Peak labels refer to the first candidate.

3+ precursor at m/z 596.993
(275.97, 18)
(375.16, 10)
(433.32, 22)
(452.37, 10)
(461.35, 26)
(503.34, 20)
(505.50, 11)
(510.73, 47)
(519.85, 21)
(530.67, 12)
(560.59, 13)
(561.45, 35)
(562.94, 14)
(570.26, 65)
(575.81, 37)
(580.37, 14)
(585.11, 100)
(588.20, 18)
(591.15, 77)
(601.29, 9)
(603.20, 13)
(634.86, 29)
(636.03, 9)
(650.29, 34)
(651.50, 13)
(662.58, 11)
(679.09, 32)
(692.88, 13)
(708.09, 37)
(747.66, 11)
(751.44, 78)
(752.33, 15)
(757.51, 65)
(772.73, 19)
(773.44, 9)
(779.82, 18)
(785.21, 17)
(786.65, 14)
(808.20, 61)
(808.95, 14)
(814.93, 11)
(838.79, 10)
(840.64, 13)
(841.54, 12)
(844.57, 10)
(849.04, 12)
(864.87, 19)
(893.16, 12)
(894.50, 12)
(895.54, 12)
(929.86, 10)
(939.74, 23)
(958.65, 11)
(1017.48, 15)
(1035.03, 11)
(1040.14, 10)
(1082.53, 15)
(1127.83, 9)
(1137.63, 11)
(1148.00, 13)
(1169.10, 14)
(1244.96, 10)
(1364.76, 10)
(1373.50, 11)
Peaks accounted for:
- 375.16: y3 +VTR
- 503.34: y4 +Q
- 650.29: y5 +F
- 751.44: y6 +T
- 519.85: b8^2+
- 570.26: b9^2+ +T
- 708.09: b11^2+ +FQ
- 757.51: b12^2+ +V
- 808.20: b13^2+ +T
- 510.73: b8-18^2+
- 634.86: b10-18^2+
- 561.45: b9-18^2+ or b3-18
- 591.15: parent-18^3+
- 752.33: y6 iso1
Peptide: [TMT6plex]-TFTVSSSVTFQVTR - highly likely, 90%
PTMs: a TMT 6/10/11-plex tag on the N-terminus; Elemental formula: C77[13C]4H130N19[15N]O25; Matched intensity: 43%; Backbone bonds with an ion: 6 of 13; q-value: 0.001; Taxon: Homo sapiens; Observed mass: 1787.957 Da; Order not fixed by the main ion series: T1-V8

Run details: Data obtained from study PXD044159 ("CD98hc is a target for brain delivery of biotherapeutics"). The sample is from Homo sapiens. Proteins were subjected to digestion with trypsin. MS instrument: Orbitrap Fusion | fragmentation: CID. Fragments were measured at unit resolution, so match them within 0.5 m/z.